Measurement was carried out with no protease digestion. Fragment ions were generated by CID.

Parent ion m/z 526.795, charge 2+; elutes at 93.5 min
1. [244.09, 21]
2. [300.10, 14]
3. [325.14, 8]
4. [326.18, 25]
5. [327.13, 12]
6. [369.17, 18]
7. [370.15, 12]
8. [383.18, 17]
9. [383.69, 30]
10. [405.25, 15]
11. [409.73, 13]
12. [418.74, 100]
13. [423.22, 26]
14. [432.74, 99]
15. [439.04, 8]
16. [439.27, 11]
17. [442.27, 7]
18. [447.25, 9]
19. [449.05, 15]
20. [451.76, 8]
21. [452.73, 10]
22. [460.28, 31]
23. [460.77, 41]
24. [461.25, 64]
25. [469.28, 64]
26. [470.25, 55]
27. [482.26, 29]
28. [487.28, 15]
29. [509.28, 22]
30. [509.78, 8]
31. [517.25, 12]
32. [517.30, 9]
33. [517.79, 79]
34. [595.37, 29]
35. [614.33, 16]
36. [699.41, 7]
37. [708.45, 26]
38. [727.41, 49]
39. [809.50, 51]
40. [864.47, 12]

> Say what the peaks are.
326.18,y(3)
439.27,y(4)
595.37,y(5)
708.45,y(6)
809.50,y(7)
405.25,y(7)^2
469.28,y(8)^2
244.09,b(2)
614.33,b(5)
727.41,b(6)
864.47,b(7)
432.74,b(7)^2
461.25,b(8)^2
460.28,y(8)-H2O^2
460.77,y(8)-NH3^2
327.13,b(3)-H2O
452.73,b(8)-NH3^2
517.79,parent-H2O^2

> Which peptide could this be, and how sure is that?
DQTIRIHGL
Reliability: 99%

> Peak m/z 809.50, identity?
m/z 809.50: y(7), the last 7 residues (TIRIHGL), charge 1+.

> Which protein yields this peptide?
WD40 repeat-containing protein SMU1 (SMU1, Q2TAY7), residues 328 to 336.

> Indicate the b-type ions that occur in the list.
b2, b5, b6, b7 and b8.

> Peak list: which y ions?
y3, y4, y5, y6, y7 and y8.